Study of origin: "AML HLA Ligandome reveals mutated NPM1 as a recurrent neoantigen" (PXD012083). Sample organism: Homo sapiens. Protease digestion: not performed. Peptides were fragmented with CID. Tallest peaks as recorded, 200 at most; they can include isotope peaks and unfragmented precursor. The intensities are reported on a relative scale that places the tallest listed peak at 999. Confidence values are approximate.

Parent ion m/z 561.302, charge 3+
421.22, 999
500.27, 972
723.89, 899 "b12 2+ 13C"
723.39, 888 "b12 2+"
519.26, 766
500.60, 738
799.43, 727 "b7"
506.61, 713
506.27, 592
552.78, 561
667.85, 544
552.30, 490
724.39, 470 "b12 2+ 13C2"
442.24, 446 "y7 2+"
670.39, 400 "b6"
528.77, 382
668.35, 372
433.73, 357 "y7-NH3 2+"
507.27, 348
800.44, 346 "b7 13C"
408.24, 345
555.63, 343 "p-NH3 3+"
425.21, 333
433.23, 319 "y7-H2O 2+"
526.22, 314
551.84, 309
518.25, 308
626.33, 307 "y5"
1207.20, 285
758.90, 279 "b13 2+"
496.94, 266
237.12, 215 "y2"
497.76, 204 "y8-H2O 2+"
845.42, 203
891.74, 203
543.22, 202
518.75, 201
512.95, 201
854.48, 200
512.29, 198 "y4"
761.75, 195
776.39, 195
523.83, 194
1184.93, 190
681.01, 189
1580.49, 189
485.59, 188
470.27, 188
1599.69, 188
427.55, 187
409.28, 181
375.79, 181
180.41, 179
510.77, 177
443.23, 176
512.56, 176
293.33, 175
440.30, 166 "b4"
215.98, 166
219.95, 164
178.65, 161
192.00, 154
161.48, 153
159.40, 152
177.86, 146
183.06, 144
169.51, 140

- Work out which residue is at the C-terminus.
  Phenylalanine (F).

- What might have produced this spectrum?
  ARVITEEEKNFKAF [almost certain]

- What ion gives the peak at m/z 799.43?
  mz=799.43; ion=b7; description=the first 7 residues (ARVITEE), charge 1+

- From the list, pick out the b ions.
  b4, b6, b7, b12 and b13.

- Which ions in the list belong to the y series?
  y2, y4, y5 and y7.

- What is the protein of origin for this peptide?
  Large ribosomal subunit protein eL13 (RPL13, P26373), residues 166 to 179.